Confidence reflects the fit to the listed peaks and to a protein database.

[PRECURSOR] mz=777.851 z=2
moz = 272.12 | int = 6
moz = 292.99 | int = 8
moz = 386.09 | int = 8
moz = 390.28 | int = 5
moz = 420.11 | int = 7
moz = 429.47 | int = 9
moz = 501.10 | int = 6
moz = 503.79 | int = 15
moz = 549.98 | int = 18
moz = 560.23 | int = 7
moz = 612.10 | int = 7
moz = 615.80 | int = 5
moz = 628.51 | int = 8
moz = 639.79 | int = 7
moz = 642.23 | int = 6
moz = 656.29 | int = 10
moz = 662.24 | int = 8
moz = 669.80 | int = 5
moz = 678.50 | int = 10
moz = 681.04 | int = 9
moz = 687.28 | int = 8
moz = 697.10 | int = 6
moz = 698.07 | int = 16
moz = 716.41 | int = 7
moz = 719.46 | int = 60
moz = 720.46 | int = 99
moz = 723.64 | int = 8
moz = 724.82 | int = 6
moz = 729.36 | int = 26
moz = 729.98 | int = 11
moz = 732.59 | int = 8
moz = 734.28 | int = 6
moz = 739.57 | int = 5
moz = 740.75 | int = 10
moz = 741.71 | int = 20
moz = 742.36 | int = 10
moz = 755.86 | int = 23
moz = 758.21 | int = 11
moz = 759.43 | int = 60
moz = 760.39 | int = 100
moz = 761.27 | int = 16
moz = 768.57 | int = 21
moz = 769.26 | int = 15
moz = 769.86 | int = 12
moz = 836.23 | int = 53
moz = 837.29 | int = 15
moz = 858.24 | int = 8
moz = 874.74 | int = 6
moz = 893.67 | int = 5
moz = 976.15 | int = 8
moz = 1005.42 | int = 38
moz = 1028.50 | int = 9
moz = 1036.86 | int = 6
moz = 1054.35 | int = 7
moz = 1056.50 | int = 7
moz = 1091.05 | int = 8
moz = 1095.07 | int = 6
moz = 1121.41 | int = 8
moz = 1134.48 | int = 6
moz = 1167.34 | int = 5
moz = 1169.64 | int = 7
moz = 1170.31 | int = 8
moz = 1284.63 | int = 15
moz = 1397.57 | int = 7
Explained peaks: y12^2 at 720.46; y6 at 719.46; b7 at 836.23; y9 at 1005.42; precursor-H2O^2 at 768.57; b4 at 549.98; b7 M+1 at 837.29; y3 at 386.09; b10 at 1169.64; y11^2 at 642.23
Best candidate: DRYDNGDYAVPNR
How sure: 0.90
Modifications: none
Molecular formula: C65H95N21O24
Theoretical neutral mass: 1553.6859 Da
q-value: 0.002
Protein match: Phenylalanine ammonia-lyase (KP509_35G045000, A0A8T2QGH7)
Species: Ceratopteris richardii
Neutral mass: 1553.687 Da

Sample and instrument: Sample from Ceratopteris richardii. Experimental condition: run type: fraction series; material: frond extract; extract: native extract, size exclusion chromatography. The proteins were cleaved with trypsin. The instrument in this experiment was Orbitrap Fusion. Fragments were measured at unit resolution, so match them within 0.5 m/z.